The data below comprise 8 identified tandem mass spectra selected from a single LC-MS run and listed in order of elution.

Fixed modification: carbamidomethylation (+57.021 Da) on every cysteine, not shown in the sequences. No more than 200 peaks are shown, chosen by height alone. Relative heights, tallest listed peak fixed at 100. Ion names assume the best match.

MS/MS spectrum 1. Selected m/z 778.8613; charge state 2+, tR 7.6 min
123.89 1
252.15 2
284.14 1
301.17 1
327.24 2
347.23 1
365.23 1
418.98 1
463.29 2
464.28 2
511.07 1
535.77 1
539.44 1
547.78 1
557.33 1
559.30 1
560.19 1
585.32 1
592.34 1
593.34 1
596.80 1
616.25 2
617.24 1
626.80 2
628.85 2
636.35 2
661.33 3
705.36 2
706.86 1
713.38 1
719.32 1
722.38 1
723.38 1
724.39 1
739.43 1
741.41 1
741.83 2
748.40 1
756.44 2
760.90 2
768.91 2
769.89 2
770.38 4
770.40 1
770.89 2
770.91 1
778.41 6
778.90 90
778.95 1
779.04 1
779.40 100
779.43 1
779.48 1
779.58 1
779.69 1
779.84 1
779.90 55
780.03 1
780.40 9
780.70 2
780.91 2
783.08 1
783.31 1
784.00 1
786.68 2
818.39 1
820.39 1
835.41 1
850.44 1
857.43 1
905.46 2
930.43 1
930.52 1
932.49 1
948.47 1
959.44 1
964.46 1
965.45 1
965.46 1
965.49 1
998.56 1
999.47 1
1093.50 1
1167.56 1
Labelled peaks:
252.15,b2
347.23,b3-H2O
365.23,b3
463.29,y5
464.28,b4
592.34,y6
596.80,y11(2+)
705.36,b6-NH3
722.38,b6
818.39,y8-NH3
835.41,y8
850.44,b7
964.46,y9
965.45,b8
1093.50,y10
Suggested sequence: HNIVEEQDESSAAK
Probability correct: 99%

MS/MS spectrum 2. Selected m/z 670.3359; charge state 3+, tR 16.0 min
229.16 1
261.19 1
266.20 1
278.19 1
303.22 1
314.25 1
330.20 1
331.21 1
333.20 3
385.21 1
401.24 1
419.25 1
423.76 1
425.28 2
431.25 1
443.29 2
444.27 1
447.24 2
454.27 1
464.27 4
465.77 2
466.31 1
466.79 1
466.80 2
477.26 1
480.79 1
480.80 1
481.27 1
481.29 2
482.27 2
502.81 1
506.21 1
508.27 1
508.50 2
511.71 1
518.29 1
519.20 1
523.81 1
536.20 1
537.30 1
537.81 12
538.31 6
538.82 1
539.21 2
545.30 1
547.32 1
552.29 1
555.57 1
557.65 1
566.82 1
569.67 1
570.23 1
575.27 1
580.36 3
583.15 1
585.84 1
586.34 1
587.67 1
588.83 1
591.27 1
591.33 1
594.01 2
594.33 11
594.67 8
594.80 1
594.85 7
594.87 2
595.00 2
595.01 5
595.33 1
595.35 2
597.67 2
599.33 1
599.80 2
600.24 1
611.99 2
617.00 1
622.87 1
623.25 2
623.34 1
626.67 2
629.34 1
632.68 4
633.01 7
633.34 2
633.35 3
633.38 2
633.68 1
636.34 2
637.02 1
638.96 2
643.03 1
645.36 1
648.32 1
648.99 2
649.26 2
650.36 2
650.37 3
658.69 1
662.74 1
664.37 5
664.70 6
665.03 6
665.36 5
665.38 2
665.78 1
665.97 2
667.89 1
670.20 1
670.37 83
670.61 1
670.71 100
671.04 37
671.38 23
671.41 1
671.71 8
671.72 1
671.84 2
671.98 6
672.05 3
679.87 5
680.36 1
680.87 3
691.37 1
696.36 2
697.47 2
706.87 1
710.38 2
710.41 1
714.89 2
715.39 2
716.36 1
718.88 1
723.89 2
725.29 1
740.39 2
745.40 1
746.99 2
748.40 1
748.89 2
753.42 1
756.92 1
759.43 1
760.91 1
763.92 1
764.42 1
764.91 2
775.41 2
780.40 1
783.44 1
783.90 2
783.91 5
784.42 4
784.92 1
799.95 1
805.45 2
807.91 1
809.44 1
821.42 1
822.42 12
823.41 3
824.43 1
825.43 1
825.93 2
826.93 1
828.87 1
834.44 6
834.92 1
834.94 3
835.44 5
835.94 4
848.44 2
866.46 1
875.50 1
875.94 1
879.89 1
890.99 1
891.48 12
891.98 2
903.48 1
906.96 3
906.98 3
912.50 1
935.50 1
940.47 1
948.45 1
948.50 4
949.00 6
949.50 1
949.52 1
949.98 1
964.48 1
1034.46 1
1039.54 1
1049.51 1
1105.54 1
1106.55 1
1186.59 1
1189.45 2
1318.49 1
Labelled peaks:
229.16,b2
278.19,y2
314.25,a3
443.29,b4
464.27,y3
480.79,b9(2+)
537.81,b10(2+)
594.01,y10(2+)
622.87,b12(2+)
629.34,y11(2+)
633.01,y17(3+)
650.37,y5
664.70,precursor-H2O(3+)
679.87,y12(2+)
723.89,b14(2+)
783.91,y14(2+)
822.42,y7
834.44,y15(2+)
866.46,b16(2+)
890.99,y16(2+)
935.50,y8
948.50,y17(2+)
1049.51,y9
1186.59,y10
Suggested sequence: IDITAHTAHNIGDSVWMK
Probability correct: 99%

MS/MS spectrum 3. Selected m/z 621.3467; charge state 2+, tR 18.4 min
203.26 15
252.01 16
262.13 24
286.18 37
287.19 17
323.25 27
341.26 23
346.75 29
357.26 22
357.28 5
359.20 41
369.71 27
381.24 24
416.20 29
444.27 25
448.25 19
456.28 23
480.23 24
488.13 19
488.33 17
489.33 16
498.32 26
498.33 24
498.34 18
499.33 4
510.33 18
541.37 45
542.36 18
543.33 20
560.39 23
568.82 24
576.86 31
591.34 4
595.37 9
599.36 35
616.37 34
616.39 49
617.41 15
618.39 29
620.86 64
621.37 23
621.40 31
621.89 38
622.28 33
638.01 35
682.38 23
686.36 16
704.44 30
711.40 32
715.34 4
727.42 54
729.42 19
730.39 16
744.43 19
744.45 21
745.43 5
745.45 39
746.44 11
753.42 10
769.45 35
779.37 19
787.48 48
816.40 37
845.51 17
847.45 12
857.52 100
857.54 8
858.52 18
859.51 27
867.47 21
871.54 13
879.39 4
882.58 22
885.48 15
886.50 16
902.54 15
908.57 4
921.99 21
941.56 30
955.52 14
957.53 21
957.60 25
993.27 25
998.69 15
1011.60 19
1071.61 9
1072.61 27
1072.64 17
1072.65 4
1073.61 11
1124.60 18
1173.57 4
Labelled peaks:
286.18,b3
357.26,y3
480.23,b5-H2O
488.13,y4
498.32,b5
616.39,y5
617.41,y5 iso1
744.45,y6
745.43,y6 iso1
857.52,y7
867.47,b8-H2O
885.48,b8
1071.61,y9
Suggested sequence: AVDVLQQMPLK
Probability correct: 99%

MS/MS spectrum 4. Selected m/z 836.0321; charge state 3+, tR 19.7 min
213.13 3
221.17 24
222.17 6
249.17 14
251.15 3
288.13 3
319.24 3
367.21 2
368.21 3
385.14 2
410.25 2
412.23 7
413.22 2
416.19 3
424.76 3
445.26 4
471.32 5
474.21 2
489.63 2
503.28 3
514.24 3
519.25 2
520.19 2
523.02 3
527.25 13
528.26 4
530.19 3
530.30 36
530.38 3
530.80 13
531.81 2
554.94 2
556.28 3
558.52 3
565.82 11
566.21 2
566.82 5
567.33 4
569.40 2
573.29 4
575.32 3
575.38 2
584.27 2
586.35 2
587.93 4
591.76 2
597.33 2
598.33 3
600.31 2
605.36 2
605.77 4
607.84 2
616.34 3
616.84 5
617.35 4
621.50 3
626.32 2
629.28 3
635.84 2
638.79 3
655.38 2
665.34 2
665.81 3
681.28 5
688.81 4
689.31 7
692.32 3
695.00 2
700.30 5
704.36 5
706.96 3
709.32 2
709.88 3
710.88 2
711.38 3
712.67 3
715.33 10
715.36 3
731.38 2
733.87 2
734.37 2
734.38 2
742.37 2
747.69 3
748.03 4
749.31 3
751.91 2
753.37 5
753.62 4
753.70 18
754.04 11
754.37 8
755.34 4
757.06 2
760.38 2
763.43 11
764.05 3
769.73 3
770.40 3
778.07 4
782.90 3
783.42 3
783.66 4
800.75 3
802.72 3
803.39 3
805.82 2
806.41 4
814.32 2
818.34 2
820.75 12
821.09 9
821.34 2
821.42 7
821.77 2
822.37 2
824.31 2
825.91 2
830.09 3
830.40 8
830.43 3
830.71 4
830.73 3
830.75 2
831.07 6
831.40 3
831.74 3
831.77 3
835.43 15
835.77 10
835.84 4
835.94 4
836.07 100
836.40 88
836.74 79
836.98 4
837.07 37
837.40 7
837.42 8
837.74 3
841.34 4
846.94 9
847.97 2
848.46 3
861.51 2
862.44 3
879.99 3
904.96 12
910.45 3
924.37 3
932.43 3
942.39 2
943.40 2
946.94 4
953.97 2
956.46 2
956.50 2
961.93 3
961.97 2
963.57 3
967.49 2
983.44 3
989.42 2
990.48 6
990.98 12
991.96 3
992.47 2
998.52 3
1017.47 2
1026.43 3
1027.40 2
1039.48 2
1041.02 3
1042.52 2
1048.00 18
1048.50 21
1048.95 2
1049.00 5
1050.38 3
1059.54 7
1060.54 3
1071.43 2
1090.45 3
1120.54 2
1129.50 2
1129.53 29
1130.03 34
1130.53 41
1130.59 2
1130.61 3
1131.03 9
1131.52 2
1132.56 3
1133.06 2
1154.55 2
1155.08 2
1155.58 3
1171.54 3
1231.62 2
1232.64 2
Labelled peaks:
221.17,a2
249.17,b2
319.24,y3
412.23,b3
413.22,b3 iso1
527.25,b4
528.26,b4 iso1
530.30,y9(2+)
565.82,y10(2+)
584.27,b5
597.33,y5
681.28,b6-H2O
688.81,b11(2+)
734.38,y6
753.70,y19(3+)
814.32,b7
846.94,y14(2+)
942.39,b8
990.48,y17(2+)
1048.00,y18(2+)
1059.54,y9
1060.54,y9 iso1
1129.53,y19(2+)
1130.53,y10
1231.62,y11
1232.64,y11 iso1
Suggested sequence: TFYDGDDQFWTAPDIHYDATK
Probability correct: 99%

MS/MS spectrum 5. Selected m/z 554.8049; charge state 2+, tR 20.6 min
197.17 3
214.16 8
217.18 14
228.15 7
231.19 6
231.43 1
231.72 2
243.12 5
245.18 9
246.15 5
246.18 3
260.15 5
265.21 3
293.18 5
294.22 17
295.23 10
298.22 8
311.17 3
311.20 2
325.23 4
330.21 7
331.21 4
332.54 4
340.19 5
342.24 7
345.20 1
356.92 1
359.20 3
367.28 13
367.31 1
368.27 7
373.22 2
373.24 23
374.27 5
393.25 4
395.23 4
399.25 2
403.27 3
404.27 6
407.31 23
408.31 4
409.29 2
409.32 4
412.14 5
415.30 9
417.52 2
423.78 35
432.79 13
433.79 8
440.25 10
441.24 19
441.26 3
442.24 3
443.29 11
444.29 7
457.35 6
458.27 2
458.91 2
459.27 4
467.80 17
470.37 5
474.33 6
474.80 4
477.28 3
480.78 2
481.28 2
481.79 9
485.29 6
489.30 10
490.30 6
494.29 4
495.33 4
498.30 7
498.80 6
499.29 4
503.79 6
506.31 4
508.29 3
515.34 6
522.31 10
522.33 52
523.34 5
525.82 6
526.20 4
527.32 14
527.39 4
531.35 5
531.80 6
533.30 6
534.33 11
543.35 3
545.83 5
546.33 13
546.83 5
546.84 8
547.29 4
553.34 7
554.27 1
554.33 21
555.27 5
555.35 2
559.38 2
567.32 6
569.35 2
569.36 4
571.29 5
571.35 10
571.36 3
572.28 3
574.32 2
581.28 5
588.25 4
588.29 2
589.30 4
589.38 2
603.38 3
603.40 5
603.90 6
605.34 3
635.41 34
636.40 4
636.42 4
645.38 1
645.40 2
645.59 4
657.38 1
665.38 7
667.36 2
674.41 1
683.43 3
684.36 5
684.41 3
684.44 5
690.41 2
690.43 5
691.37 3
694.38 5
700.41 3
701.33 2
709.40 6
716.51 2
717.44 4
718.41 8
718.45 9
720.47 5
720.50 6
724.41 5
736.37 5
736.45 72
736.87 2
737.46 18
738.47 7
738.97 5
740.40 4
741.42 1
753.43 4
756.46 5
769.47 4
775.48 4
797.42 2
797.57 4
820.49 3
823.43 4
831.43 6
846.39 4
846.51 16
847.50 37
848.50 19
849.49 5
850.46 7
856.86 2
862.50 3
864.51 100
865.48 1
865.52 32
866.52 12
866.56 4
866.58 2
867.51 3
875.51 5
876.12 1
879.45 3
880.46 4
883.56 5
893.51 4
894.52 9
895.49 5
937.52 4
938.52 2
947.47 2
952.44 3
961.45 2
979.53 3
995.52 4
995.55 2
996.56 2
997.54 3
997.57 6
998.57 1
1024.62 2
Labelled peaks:
217.18,a2
245.18,b2
294.22,y2
373.24,b3
374.27,b3 iso1
407.31,y3
408.31,y3 iso1
423.78,y7-H2O(2+)
432.79,y7(2+)
474.33,b4
522.33,y4
523.34,y4 iso1
569.36,b5-H2O
635.41,y5
636.40,y5 iso1
684.36,b6-H2O
718.45,y6-H2O
736.45,y6
846.51,y7-H2O
847.50,y7-NH3
848.50,y7-NH3 iso1
864.51,y7
865.48,y7 iso1
995.52,y8
Suggested sequence: LMQTIDLFK
Probability correct: 99%

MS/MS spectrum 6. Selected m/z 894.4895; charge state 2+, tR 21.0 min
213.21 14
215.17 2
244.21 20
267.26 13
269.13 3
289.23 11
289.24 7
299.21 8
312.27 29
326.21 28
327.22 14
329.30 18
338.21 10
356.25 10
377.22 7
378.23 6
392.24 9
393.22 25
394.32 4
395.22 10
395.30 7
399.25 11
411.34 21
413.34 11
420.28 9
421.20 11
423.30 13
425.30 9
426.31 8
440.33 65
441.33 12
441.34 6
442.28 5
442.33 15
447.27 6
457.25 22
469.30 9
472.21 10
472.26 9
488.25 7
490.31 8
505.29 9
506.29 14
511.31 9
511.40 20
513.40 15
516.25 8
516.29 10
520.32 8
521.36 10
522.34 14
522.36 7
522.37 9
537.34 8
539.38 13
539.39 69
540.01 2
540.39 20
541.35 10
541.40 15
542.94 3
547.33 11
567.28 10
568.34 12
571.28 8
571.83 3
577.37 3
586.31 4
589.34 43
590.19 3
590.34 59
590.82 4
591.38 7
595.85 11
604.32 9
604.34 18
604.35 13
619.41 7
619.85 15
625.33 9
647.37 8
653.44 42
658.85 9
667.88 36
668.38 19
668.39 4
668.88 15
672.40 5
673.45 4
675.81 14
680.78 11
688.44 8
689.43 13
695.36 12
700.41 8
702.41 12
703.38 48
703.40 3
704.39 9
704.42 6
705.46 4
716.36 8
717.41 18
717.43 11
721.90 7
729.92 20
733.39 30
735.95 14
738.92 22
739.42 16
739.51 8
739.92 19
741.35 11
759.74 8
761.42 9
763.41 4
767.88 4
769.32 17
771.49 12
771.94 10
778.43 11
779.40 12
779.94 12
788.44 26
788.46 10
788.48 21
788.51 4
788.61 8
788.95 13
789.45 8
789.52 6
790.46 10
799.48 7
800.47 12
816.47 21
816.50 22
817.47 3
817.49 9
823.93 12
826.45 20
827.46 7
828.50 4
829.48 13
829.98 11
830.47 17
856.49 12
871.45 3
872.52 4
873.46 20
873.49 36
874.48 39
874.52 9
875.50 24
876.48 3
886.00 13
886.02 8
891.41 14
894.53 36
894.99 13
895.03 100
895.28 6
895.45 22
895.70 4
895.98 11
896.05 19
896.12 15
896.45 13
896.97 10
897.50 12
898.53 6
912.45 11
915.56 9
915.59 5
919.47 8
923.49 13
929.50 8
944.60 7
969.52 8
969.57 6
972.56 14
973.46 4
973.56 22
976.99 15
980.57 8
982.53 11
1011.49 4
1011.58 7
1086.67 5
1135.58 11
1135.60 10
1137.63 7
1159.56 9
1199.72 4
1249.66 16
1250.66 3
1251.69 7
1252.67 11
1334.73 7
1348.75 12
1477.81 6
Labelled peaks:
213.21,b2
312.27,b3
393.22,y3
394.32,y3 iso1
423.30,b4-NH3
440.33,b4
441.33,b4 iso1
511.40,a5
521.36,b5-H2O
522.34,b5-NH3
539.39,b5
571.28,y5-H2O
589.34,y5
590.19,y5 iso1
653.44,b6
703.38,y6
738.92,y13(2+)
788.44,y14(2+)
816.47,y7 or b7
856.49,y8-NH3
873.49,y8
915.56,b8
972.56,y9 or b9
1135.58,y10
1199.72,b11
1249.66,y11
1250.66,y11 iso1
1348.75,y12
Suggested sequence: LVVQVNYVGLNPVDMK
Probability correct: 99%

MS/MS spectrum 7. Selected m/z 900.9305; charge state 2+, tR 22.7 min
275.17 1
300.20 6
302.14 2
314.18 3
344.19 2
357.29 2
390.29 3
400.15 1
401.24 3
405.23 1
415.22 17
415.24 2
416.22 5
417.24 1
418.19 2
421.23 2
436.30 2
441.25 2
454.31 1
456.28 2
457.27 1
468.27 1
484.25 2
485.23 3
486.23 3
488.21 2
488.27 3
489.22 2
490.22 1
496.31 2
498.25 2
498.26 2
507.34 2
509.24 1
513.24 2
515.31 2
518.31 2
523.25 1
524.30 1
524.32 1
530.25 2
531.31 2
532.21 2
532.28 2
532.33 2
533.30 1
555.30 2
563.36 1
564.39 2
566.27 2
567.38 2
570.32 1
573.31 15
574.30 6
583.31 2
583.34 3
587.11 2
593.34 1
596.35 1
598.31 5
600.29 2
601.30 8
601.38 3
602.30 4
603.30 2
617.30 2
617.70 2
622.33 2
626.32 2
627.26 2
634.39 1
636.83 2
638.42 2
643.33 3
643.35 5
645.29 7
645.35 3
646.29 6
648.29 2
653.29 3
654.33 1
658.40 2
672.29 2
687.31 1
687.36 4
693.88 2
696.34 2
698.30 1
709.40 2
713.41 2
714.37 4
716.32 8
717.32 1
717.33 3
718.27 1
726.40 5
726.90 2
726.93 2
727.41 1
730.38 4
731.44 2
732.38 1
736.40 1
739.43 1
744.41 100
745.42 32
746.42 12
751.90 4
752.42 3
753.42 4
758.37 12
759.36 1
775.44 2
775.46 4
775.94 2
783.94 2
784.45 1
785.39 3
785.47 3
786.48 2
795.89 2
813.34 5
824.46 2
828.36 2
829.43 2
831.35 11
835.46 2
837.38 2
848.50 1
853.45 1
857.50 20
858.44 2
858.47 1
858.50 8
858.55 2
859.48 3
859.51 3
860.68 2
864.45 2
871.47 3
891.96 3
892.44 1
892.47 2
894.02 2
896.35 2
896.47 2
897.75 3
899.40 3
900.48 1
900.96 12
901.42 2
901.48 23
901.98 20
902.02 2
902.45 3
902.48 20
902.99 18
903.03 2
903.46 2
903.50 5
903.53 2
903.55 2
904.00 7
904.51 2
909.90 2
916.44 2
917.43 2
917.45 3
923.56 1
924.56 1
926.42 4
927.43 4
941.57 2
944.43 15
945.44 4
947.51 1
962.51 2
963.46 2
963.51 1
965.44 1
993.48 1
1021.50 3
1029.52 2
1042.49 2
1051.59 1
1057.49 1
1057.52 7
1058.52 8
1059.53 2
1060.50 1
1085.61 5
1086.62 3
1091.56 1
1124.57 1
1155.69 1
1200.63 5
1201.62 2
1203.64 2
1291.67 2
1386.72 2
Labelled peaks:
300.20,b3
415.22,b4
518.31,y4
573.31,a5
583.34,b5-H2O
601.30,b5
716.32,b6
717.32,b6 iso1
726.40,y6-H2O
744.41,y6
745.42,y6 iso1
813.34,b7-H2O
831.35,b7
857.50,y7
858.44,y7 iso1
916.44,a8
926.42,b8-H2O
944.43,b8
945.44,b8 iso1
1029.52,a9
1057.52,b9
1085.61,y9
1086.62,y9 iso1
1200.63,y10
1201.62,y10 iso1
Suggested sequence: ADIDWDDIIPEEELK
Probability correct: 99%

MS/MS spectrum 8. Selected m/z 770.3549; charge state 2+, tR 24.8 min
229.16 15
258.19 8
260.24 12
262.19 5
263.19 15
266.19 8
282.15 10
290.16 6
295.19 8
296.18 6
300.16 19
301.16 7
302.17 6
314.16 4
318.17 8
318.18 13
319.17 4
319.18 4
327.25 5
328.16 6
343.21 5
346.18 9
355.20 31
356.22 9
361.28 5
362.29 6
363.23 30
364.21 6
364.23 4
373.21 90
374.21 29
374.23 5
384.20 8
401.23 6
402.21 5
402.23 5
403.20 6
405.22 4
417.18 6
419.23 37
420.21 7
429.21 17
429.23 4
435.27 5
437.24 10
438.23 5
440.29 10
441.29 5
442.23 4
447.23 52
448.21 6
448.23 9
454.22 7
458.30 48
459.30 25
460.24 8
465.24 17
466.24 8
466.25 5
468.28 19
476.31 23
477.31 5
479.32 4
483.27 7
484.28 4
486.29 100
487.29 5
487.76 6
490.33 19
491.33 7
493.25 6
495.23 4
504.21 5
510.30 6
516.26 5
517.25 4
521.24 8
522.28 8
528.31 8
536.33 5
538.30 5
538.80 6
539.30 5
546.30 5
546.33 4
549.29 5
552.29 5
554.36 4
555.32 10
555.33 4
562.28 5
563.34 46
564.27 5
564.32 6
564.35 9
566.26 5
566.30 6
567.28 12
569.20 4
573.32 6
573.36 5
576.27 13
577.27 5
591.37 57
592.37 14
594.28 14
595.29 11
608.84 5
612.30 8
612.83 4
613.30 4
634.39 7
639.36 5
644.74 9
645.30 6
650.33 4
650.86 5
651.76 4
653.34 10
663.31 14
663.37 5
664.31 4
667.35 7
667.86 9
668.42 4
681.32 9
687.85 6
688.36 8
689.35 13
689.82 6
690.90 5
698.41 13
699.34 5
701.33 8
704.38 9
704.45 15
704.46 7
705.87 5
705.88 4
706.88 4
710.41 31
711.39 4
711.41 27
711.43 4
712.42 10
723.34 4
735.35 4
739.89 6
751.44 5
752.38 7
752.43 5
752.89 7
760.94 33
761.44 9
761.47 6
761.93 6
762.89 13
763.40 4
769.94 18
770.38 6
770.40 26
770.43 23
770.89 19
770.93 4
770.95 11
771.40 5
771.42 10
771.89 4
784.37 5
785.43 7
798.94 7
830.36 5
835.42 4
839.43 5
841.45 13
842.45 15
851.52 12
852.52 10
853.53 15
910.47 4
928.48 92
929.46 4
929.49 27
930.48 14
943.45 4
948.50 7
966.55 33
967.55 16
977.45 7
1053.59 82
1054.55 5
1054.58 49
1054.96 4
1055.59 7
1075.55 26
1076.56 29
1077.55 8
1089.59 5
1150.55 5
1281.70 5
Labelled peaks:
262.19,y2
290.16,a3
300.16,b3-H2O
318.18,b3
346.18,y3-NH3
363.23,y3
364.21,y3 iso1
437.24,a4
447.23,b4-H2O
448.21,b4-H2O iso1
458.30,y4-H2O
465.24,b4
476.31,y4
477.31,y4 iso1
546.30,y5-NH3
563.34,y5
564.27,y5 iso1
594.28,b5-H2O
612.30,b5
681.32,b6-H2O
710.41,y6
711.39,y6 iso1
760.94,precursor-H2O(2+)
830.36,b7
841.45,y7
910.47,y8-H2O
928.48,y8
929.46,y8 iso1
977.45,b8
1075.55,y9
Suggested sequence: ESTFFSMFSITDK
Probability correct: 99%

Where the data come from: Organism: Saccharomyces cerevisiae. Sample conditions: strain: BY4741; material: isolated vacuoles; genotype: vps35 deletion; time: stationary phase. The digesting enzyme was trypsin. The fragment scans are low resolution (about ±0.5 m/z).